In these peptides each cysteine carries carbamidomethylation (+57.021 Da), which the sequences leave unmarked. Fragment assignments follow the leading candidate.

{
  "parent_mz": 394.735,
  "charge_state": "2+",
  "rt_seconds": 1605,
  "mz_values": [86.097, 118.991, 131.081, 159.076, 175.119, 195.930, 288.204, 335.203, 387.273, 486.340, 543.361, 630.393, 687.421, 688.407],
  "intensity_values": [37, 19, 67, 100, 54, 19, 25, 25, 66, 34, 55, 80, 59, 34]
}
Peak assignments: {"86.097": "immonium L/I", "131.081": "a2", "159.076": "b2", "175.119": "y1", "288.204": "y2", "335.203": "y7-H2O^2", "387.273": "y3", "486.340": "y4", "543.361": "y5", "630.393": "y6", "687.421": "y7"}
Proposed sequence: TGSGVVIR
Confidence in the match: confident, 99%
Also possible: n/a
Modifications: none; Matched intensity: 89%; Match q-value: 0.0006; Stretches of unproven order: none

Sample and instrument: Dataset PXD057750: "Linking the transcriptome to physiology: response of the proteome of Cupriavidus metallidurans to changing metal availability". Organism of origin: Cupriavidus metallidurans CH34. Proteins were proteolysed with trypsin. Fragmentation: HCD; instrument: Orbitrap Exploris 480.